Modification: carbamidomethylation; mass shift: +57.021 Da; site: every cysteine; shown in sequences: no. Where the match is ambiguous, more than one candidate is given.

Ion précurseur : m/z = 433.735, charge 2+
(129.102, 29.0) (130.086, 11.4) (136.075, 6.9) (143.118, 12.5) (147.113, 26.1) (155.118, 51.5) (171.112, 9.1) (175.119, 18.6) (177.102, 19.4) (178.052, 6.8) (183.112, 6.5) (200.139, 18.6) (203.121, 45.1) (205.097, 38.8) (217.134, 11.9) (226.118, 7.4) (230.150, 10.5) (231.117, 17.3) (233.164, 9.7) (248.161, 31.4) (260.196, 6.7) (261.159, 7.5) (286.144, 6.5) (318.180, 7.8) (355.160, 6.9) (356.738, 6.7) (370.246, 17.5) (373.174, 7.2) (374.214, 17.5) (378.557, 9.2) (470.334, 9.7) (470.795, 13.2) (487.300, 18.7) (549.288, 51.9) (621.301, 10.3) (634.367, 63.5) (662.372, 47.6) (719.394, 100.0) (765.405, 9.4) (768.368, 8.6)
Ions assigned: 147.113 is y1 +K | 248.161 is y2 +T | 549.288 is y5 +DSV | 662.372 is y6 +I | 719.394 is y7 +G | 205.097 is b2 +FG | 318.180 is b3 +I | 129.102 is y1-H2O | 130.086 is y1-NH3 | 230.150 is y2-H2O | 177.102 is a2 | 143.118 is internal GI-CO | 171.112 is internal GI | 373.174 is internal GIDS
Candidate peptides:
  FGIDSVTK	very strong, 99%
Modifications: none
Chemical formula: C39H63N9O13
Explained intensity: 49%
Protein match: Large ribosomal subunit protein eL8 (rpl7a, Q54ZD1)
Observed mass: 865.455 Da
Order not shown by the fragments: D4-V6

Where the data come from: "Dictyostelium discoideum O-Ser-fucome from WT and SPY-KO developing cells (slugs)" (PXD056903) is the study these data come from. Source organism: Dictyostelium discoideum. Experimental condition: strain: AX3; genotype: wild type; treatment: immunoprecipitation with anti-O-Ser-fucose antibody; extract: anti-FOS immunoprecipitate. Cleaved with trypsin. MS instrument: Q Exactive Plus | fragmentation: HCD.